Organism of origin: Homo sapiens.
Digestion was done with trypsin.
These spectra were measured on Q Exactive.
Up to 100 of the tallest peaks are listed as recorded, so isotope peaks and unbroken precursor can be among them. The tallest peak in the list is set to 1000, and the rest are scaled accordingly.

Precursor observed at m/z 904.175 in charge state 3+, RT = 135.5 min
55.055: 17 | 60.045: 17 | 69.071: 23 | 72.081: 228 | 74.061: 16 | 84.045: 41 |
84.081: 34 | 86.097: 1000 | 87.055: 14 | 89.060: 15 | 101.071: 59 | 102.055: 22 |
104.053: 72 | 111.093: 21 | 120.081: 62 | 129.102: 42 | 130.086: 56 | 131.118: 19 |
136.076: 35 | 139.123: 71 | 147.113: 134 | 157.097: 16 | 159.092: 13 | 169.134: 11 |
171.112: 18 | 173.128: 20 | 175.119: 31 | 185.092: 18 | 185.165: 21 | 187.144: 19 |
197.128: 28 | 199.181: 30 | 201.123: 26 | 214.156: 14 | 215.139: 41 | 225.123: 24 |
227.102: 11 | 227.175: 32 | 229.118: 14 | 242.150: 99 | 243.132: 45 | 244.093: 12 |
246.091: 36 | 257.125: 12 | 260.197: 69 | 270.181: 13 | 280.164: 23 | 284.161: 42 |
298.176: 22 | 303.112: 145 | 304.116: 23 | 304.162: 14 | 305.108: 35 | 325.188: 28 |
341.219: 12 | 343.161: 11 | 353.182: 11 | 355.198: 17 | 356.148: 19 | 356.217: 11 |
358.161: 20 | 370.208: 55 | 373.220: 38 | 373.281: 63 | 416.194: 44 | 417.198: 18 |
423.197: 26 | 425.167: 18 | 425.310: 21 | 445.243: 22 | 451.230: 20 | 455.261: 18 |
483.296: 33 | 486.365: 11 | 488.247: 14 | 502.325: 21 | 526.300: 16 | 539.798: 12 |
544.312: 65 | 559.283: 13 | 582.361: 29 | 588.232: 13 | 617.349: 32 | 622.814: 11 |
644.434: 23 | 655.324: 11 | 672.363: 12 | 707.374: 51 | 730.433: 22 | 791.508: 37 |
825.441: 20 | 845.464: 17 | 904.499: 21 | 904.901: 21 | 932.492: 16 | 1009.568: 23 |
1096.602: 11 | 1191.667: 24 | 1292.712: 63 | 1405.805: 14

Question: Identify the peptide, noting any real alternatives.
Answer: IQQLVQDIASLTLLEISDLN[Deamidated]ELLK (very high)

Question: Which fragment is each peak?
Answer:
- 147.113: y1
- 74.061: y1^2
- 260.197: y2
- 373.281: y3
- 187.144: y3^2
- 502.325: y4
- 617.349: y5
- 730.433: y6
- 845.464: y7
- 932.492: y8
- 242.150: b2
- 370.208: b3
- 483.296: b4
- 582.361: b5
- 825.441: b7
- 1009.568: b9
- 1096.602: b10
- 129.102: y1-18
- 130.086: y1-17
- 225.123: b2-17
- 353.182: b3-17
- 1191.667: b11-18
- 1292.712: b12-18
- 1405.805: b13-18
- 214.156: a2
- 173.128: internal-SL-28
- 197.128: internal-LT-18
- 199.181: internal-LL-28
- 201.123: internal-SL
- 215.139: internal-LT
- 227.175: internal-LL
- 229.118: internal-DI
- 243.132: internal-LE
- 244.093: internal-QD
- 257.125: internal-QQ
- 341.219: internal-QLV
- 343.161: internal-VQD
- 356.217: internal-LLE
- 358.161: internal-LN[Deamidated]E
- 60.045: imm S
- 72.081: imm V
- 84.045: imm E-18
- 84.081: imm K-17
- 86.097: imm L/I
- 101.071: imm Q
- 102.055: imm E

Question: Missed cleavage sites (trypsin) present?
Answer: No, none.

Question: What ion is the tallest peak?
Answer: The ion imm L/I accounts for m/z 86.097: the immonium ion of leucine or isoleucine.

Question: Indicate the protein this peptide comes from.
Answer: Large ribosomal subunit protein bL12m (MRPL12, P52815), residues 64 to 87.

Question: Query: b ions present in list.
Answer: b2, b3, b4, b5, b7, b9 and b10.